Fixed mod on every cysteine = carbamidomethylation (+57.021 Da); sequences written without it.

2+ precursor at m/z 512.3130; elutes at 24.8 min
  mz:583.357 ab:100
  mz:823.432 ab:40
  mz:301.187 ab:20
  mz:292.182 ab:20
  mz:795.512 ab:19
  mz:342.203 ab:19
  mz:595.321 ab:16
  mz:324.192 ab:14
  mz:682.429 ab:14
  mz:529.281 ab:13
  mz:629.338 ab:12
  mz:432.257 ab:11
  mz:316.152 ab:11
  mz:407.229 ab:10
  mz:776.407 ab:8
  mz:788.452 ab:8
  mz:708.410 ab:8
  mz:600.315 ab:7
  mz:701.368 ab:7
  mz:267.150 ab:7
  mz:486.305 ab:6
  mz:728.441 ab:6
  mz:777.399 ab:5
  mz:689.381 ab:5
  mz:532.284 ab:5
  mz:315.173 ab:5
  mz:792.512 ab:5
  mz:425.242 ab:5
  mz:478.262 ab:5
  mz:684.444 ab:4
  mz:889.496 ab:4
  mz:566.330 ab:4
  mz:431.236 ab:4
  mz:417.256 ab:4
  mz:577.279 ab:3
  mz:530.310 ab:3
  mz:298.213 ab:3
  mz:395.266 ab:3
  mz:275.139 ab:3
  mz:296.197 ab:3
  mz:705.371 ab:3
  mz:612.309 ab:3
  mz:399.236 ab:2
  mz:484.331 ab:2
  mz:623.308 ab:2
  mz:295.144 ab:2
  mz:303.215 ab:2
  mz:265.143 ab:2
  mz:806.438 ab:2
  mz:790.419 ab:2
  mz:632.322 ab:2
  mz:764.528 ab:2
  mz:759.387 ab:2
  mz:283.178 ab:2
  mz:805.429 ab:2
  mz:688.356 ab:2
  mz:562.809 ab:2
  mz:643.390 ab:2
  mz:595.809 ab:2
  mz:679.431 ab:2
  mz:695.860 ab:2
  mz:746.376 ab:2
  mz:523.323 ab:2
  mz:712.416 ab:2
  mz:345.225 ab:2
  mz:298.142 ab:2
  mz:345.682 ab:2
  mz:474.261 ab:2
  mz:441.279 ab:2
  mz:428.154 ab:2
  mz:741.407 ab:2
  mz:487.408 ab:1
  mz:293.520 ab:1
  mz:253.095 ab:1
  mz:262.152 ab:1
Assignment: EVLVPPTLR
Estimated confidence: almost certain
Mods: none
Formula: C47H82N12O13
Bonds covered: 4 of 8
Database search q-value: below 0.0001
Protein: histidine kinase (MXAN_2785, Q1D8M1)
Protein positions: 925-933
Organism: Myxococcus xanthus
Measured neutral mass: 1022.611 Da
Order not fixed by the main ion series: E1-V2, P6-R9
Explained peaks: 283.18 y5-H2O++ | 292.18 y5++ | 324.19 b3-H2O+ | 342.20 b3+ | 441.28 b4+ | 486.31 y4+ | 566.33 y5-NH3+ | 583.36 y5+ | 682.43 y6+ | 795.51 y7+
Probably mixed in: SIDLYGLSR (2+, m/z 512.28): 262.15 y2+ | 316.15 b3+ | 432.26 y4+ | 595.32 y5+ | 708.41 y6+ | 823.43 y7+

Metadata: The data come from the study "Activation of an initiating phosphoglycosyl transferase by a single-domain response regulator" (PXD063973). In terms of species, the sample is from Myxococcus xanthus DK 1622. Experimental condition: strain: DK1622 background; material: cells. Protease used: trypsin. MS2 spectra: HCD, acquired on Orbitrap Exploris 480.